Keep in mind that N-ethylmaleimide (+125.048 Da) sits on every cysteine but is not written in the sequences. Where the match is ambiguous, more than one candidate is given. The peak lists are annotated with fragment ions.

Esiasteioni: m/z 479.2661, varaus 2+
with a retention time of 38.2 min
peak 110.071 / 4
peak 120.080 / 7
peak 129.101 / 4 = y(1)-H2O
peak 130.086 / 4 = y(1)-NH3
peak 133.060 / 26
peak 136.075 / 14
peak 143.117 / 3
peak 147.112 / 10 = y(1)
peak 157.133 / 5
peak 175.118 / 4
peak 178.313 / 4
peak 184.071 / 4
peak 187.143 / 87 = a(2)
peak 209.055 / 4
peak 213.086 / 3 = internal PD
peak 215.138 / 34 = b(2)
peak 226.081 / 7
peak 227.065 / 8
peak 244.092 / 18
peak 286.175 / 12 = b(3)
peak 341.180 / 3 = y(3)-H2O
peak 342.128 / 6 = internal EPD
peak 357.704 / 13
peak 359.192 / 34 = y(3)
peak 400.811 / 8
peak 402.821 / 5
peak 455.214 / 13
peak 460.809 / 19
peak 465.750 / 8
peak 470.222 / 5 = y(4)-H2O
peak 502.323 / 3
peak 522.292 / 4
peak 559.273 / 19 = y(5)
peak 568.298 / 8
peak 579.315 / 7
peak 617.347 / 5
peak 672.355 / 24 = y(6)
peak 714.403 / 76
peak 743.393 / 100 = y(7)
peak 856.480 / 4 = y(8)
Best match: TLALAEPDK - high, 99%
Modified residues: none
Chemical formula: C42H72N10O15
Calculated monoisotopic mass: 956.5179 Da
Error: -0.2 ppm
Share of listed intensity explained: 56%
Cleavages seen: 6 of 8
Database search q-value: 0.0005
Precursor neutral mass: 956.518 Da
Order not shown by the fragments: A5-E6, P7-D8

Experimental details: Organisms in this study: Yarrowia lipolytica and Rhodotorula toruloides. The sample: strain: IFO0880; material: cells; method: label-free data-dependent acquisition, Orbitrap Fusion Lumos. The proteins were cleaved with trypsin. Fragmentation method: HCD.